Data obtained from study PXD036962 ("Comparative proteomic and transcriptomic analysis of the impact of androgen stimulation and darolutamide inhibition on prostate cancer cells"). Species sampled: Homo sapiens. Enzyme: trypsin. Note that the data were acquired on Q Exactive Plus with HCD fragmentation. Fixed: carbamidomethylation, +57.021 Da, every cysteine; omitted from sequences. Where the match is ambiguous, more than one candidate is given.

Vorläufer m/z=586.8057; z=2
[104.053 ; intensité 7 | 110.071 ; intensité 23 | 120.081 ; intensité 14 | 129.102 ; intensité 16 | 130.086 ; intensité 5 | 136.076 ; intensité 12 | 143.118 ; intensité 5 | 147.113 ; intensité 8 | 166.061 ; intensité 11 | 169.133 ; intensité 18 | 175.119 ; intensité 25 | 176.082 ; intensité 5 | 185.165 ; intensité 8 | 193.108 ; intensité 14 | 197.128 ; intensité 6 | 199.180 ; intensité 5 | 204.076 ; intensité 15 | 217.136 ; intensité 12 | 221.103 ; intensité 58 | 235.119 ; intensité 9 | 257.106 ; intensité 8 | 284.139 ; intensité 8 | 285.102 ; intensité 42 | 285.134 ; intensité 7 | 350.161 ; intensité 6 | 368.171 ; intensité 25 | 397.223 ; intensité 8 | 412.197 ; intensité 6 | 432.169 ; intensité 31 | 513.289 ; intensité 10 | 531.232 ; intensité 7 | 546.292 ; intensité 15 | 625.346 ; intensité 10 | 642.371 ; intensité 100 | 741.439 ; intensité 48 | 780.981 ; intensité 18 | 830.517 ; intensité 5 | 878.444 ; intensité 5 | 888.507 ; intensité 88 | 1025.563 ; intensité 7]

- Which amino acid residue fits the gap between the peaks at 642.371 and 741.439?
  A difference of 99.068 is observed; it matches valine (V), residue mass 99.068.

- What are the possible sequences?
  M(ox)HFVPWLAR
P(correct): 99%

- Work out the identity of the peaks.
  104.053 [Imm-M] | 110.071 [Imm-H] | 120.081 [Imm-F] | 169.133 [internal-VP-CO] | 175.119 [y(1)] | 197.128 [internal-VP] | 221.103 [b(2)-CH4SO] | 257.106 [a(2)] | 284.139 [internal-PW] | 285.102 [b(2)] | 285.134 [internal-HF] | 368.171 [b(3)-CH4SO] | 397.223 [internal-PWL] | 432.169 [b(3)] | 513.289 [y(8)^2] | 531.232 [b(4)] | 625.346 [y(5)-NH3] | 642.371 [y(5)] | 741.439 [y(6)] | 888.507 [y(7)] | 1025.563 [y(8)]

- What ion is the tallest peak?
  The annotation at m/z 642.371 is y(5), which stands for the last 5 residues (PWLAR), charge 1+.

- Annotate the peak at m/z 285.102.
  Identity of m/z 285.102: b(2) - the first 2 residues (MH), charge 1+.